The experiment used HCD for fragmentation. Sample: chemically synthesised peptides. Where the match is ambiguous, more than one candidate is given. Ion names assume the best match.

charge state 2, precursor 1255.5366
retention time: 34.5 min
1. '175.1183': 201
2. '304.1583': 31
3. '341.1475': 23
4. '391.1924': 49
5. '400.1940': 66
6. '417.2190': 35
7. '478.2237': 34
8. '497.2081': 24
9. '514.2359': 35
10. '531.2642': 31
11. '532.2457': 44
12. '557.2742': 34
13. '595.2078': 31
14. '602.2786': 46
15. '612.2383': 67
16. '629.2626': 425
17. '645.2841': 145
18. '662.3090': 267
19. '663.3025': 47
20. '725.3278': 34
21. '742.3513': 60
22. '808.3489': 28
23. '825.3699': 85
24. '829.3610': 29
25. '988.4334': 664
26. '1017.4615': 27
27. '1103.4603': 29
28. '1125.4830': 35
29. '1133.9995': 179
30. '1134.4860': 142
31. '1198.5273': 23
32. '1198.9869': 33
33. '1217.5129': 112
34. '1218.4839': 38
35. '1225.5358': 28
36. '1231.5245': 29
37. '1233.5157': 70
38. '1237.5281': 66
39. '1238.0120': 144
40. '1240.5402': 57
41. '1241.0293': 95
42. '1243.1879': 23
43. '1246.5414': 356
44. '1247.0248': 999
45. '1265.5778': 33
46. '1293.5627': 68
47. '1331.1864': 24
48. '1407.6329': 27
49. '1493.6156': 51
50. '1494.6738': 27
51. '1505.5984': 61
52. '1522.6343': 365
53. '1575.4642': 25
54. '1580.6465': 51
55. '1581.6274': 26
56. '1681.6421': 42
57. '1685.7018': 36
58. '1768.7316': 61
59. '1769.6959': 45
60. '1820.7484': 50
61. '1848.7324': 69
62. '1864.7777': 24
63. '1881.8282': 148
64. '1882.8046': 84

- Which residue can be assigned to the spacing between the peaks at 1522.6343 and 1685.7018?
  The gap comes to 163.0675. The residue that fits is tyrosine (Y), residue mass 163.0633.

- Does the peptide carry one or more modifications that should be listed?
  Modifications to report: none.

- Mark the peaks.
  175.1183: y1 | 304.1583: y2 | 391.1924: y3 | 478.2237: y4 | 662.3090: y6 | 825.3699: y7 | 988.4334: y8 | 1103.4603: y9 | 1217.5129: y10 | 1493.6156: y12 | 1580.6465: y13 | 1768.7316: y15 | 1881.8282: y16 | 1133.9995: y19 2+ | 1198.5273: y20 2+ | 400.1940: b3 | 514.2359: b4 | 629.2626: b5 | 742.3513: b6 | 1017.4615: b9 | 1293.5627: b11 | 1522.6343: b13 | 1685.7018: b14 | 645.2841: y6-NH3 | 808.3489: y7-NH3 | 1864.7777: y16-NH3 | 1125.4830: y19-NH3 2+ | 497.2081: b4-NH3 | 612.2383: b5-NH3 | 725.3278: b6-NH3 | 1505.5984: b13-NH3 | 1265.5778: a11 | 1246.5414: precursor-H2O 2+ | 1247.0248: precursor-NH3 2+

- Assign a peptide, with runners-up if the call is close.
  NERNDLSTSFENDYYPSSSER
Conf.: 99%

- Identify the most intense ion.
  The signal at m/z 1247.0248 corresponds to precursor-NH3 2+, namely the whole peptide after loss of ammonia.

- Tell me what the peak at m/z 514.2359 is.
  The peak at m/z 514.2359 comes from b4, that is, the first 4 residues (NERN), charge 1+.

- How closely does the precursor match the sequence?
  The expected m/z is 1255.5388, making the error -1.7 ppm.